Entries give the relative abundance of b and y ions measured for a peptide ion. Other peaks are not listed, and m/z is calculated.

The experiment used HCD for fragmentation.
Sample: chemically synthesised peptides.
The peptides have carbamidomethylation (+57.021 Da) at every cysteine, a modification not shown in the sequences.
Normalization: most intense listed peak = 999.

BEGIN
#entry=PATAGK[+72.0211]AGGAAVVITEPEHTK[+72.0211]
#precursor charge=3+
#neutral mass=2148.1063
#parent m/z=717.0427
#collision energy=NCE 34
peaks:
110.071 ... 398 = y1^2+
169.097 ... 304 = b2
270.145 ... 196 = b3
363.693 ... 127 = b8^2+
392.203 ... 187 = b9^2+
427.722 ... 340 = b10^2+
463.241 ... 265 = b11^2+
512.775 ... 147 = b12^2+
598.320 ... 202 = b6
776.404 ... 252 = y15^2+
783.400 ... 233 = b9
812.378 ... 301 = y6
846.944 ... 467 = b18^2+
854.437 ... 393 = b10
913.426 ... 999 = y7
925.474 ... 915 = b11
1024.542 ... 431 = b12
1026.510 ... 925 = y8
1026.534 ... 925 = y20^2+
1123.611 ... 190 = b13
1125.579 ... 587 = y9
1224.647 ... 189 = y10
END

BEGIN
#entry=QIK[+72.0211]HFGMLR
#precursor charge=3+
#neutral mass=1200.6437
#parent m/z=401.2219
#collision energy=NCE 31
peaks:
144.605 ... 8 = y2^2+
175.119 ... 371 = y1
210.125 ... 15 = y3^2+
238.636 ... 4 = y4^2+
242.150 ... 53 = b2
288.203 ... 318 = y2
290.166 ... 12 = b4^2+
312.170 ... 190 = y5^2+
380.700 ... 387 = y6^2+
419.243 ... 256 = y3
476.265 ... 999 = y4
480.758 ... 528 = y7^2+
537.300 ... 149 = y8^2+
579.325 ... 19 = b4
623.333 ... 495 = y5
726.393 ... 2 = b5
760.392 ... 94 = y6
960.508 ... 12 = y7
END

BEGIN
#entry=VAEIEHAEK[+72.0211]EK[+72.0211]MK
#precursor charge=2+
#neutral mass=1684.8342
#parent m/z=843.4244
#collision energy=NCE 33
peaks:
147.113 ... 468 = y1
171.113 ... 497 = b2
278.153 ... 309 = y2
300.155 ... 999 = b3
413.239 ... 205 = b4
478.269 ... 504 = y3
572.787 ... 618 = y8^2+
607.312 ... 207 = y4
679.341 ... 295 = b6
693.850 ... 388 = y10^2+
750.378 ... 184 = b7
793.890 ... 316 = y12^2+
807.428 ... 337 = y5
879.421 ... 250 = b8
936.471 ... 206 = y6
1007.508 ... 749 = y7
1079.537 ... 237 = b9
1144.567 ... 842 = y8
1273.609 ... 632 = y9
1408.695 ... 250 = b11
END

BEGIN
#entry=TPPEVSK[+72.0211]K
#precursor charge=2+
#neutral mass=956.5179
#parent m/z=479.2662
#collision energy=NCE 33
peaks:
147.113 ... 77 = y1
199.108 ... 240 = b2
296.160 ... 13 = b3
347.229 ... 104 = y2
380.216 ... 330 = y6^2+
425.203 ... 10 = b4
428.742 ... 625 = y7^2+
434.261 ... 161 = y3
533.329 ... 185 = y4
662.372 ... 132 = y5
759.425 ... 999 = y6
856.477 ... 32 = y7
END

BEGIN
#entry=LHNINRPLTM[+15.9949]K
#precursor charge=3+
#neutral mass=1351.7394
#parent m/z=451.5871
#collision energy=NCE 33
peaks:
147.113 ... 219 = y1
251.150 ... 999 = b2
294.148 ... 53 = y2
365.193 ... 148 = b3
381.221 ... 62 = y6^2+
423.241 ... 83 = b7^2+
479.783 ... 85 = b8^2+
494.784 ... 138 = y8^2+
551.805 ... 274 = y9^2+
605.333 ... 91 = y5
620.335 ... 81 = y10^2+
875.477 ... 183 = y7
END

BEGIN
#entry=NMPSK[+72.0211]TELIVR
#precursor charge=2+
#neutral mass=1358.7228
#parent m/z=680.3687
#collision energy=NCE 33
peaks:
175.119 ... 212 = y1
246.091 ... 57 = b2
274.187 ... 44 = y2
343.143 ... 19 = b3
387.271 ... 43 = y3
465.785 ... 20 = y7^2+
500.355 ... 63 = y4
509.301 ... 20 = y8^2+
557.827 ... 616 = y9^2+
623.347 ... 13 = y10^2+
629.398 ... 92 = y5
730.446 ... 263 = y6
930.562 ... 166 = y7
1017.594 ... 323 = y8
1114.647 ... 999 = y9
END

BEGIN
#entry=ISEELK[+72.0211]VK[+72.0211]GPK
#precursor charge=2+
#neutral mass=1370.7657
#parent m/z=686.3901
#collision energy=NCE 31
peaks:
147.113 ... 277 = y1
201.123 ... 154 = b2
244.166 ... 279 = y2
301.187 ... 171 = y3
330.166 ... 999 = b3
457.289 ... 48 = y7^2+
459.209 ... 82 = b4
501.303 ... 227 = y4
521.811 ... 14 = y8^2+
536.300 ... 19 = b8^2+
572.293 ... 46 = b5
586.332 ... 18 = y9^2+
600.372 ... 217 = y5
613.337 ... 14 = b10^2+
800.488 ... 204 = y6
913.572 ... 144 = y7
1042.614 ... 392 = y8
1071.593 ... 20 = b8
1128.615 ... 15 = b9
1171.657 ... 133 = y9
1225.667 ... 20 = b10
1258.689 ... 168 = y10
END

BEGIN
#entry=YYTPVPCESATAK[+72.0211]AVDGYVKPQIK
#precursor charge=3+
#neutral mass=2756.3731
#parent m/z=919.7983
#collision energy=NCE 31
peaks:
147.113 ... 171 = y1
260.197 ... 84 = y2
327.134 ... 738 = b2
356.739 ... 44 = y6^2+
388.255 ... 35 = y3
428.182 ... 359 = b3
466.782 ... 12 = y8^2+
485.308 ... 999 = y4
524.295 ... 188 = y9^2+
525.234 ... 77 = b4
573.830 ... 22 = y10^2+
609.348 ... 124 = y11^2+
613.403 ... 263 = y5
624.303 ... 134 = b5
709.406 ... 20 = y12^2+
712.472 ... 170 = y6
721.356 ... 12 = b6
744.925 ... 26 = y13^2+
795.448 ... 18 = y14^2+
806.372 ... 27 = b14^2+
830.967 ... 48 = y15^2+
874.483 ... 12 = y16^2+
875.535 ... 26 = y7
932.556 ... 250 = y8
939.004 ... 15 = y17^2+
941.930 ... 125 = b17^2+
1047.583 ... 225 = y9
1146.652 ... 147 = y10
1216.130 ... 9 = y22^2+
1217.689 ... 144 = y11
1417.805 ... 182 = y12
1488.842 ... 6 = y13
1540.699 ... 54 = b13
1589.890 ... 20 = y14
1747.959 ... 62 = y16
END

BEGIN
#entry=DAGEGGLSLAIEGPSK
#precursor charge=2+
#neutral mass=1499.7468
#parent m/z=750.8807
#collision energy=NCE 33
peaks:
147.113 ... 177 = y1
187.071 ... 940 = b2
234.145 ... 54 = y2
244.093 ... 619 = b3
331.198 ... 282 = y3
373.135 ... 100 = b4
388.219 ... 999 = y4
487.178 ... 105 = b6
517.262 ... 635 = y5
600.262 ... 51 = b7
629.338 ... 57 = y13^2+
630.346 ... 368 = y6
687.294 ... 40 = b8
701.383 ... 573 = y7
814.467 ... 401 = y8
901.499 ... 966 = y9
1014.583 ... 193 = y10
1071.604 ... 261 = y11
1128.626 ... 853 = y12
1257.668 ... 54 = y13
1314.690 ... 72 = y14
END